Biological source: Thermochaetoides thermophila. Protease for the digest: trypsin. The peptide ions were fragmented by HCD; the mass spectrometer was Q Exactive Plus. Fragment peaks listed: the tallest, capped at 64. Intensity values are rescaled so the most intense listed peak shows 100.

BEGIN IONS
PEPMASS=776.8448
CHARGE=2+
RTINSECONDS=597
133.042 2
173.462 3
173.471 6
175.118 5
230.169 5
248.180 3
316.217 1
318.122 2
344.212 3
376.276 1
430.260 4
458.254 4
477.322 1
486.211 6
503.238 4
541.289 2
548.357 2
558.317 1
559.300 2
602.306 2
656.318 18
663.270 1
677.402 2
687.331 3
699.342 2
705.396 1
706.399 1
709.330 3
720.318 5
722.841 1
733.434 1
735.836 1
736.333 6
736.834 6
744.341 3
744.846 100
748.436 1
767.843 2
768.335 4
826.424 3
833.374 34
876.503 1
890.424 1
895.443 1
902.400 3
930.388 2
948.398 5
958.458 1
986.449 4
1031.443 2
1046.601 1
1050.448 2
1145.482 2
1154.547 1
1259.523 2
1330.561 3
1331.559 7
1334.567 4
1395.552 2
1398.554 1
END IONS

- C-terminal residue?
  Arginine, symbol R.

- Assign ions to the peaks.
  175.118 (y1), 503.238 (y4), 663.270 (y5), 833.374 (y7), 948.398 (y8), 344.212 (b1), 458.254 (b2), 720.318 (b4), 890.424 (b6), 1050.448 (b7), 318.122 (y2-NH3), 486.211 (y4-NH3), 1031.443 (y9-CH4SO), 1145.482 (y10-CH4SO), 541.289 (b3-CH4SO), 656.318 (b4-CH4SO), 826.424 (b6-CH4SO), 986.449 (b7-CH4SO), 1154.547 (b9-CH4SO), 316.217 (a1), 430.260 (a2), 744.846 (precursor-CH4SO^2), 767.843 (precursor-H2O^2), 768.335 (precursor-NH3^2), 133.042 (immonium C(cam)), 230.169 (intact tag)

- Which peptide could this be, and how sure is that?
  [TMT6plex]-NNM[Oxidation]N[Deamidated]GLC[Carbamidomethyl]PAC[Carbamidomethyl]R
ID confidence: 0.99

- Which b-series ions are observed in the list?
  b1, b2, b4, b6 and b7.